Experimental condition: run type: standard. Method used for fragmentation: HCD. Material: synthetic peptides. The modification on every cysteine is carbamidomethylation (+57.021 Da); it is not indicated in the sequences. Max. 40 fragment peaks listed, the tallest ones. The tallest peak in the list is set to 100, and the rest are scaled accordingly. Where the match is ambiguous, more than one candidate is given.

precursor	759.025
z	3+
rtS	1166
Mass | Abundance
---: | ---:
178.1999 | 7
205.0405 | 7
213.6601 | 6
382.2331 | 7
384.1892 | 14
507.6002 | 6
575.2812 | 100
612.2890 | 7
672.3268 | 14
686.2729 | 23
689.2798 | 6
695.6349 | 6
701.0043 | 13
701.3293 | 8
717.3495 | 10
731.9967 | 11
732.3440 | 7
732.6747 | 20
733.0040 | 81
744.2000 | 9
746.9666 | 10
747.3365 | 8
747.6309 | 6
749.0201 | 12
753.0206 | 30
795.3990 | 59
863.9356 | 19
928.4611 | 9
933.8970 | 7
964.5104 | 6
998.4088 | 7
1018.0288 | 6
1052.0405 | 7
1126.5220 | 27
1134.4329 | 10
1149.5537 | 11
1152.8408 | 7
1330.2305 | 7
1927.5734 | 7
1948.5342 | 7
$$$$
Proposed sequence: SSSSAEHPGASKPPISSSSMTSR
Match probability: 0.90
Intensity explained: 50%
Bond coverage: 8 of 22
Precursor neutral mass: 2274.053 Da
Residues the ladder does not order: S3-A5, P8-S11, P14-I15, S16-R23
Peak labels: {"575.2812": "y11²⁺", "795.3990": "y16²⁺", "753.0206": "precursor-H2O³⁺", "1126.5220": "b12", "686.2729": "b7", "863.9356": "y17²⁺", "701.0043": "y21³⁺", "1149.5537": "y11", "717.3495": "b15²⁺", "928.4611": "y18²⁺", "998.4088": "b11", "612.2890": "b13²⁺"}